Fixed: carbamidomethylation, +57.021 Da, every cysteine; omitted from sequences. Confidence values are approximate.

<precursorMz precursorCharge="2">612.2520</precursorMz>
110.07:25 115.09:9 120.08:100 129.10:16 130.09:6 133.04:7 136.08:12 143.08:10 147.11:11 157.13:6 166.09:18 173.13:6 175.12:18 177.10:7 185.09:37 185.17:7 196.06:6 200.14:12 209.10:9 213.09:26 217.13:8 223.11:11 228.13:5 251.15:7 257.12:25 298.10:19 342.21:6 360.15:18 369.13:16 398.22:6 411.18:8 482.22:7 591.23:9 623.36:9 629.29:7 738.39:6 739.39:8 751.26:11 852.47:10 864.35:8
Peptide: DPFLCHACGF [almost certain]
Modified residues: only the fixed ones
Elemental formula: C54H74N14O15S2
Calculated monoisotopic mass: 1222.4900 Da
Error: -0.4 ppm
Matched intensity: 60%
Bond coverage: 6 of 9
Neutral mass: 1222.489 Da
Cleavage: one end was not made by the enzyme
Residues whose order the peaks leave open: D1-P2, H6-C8
Annotation:
166.09,y1
223.11,y2
591.23,y5
751.26,y6
864.35,y7
213.09,b2
360.15,b3
185.09,a2
209.10,int. HA
298.10,int. CH
369.13,int. CHA
411.18,int. LCH
482.22,int. LCHA
110.07,immonium H
120.08,immonium F
133.04,immonium C(cam)

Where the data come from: The study's record names Spodoptera frugiperda and Trichoplusia ni. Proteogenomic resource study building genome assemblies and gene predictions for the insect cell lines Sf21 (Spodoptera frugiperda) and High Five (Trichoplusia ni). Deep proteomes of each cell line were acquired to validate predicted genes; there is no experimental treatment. Enzymatic digestion was performed using trypsin. Where isotope peaks gave a fragment's charge, it was converted to its singly charged m/z.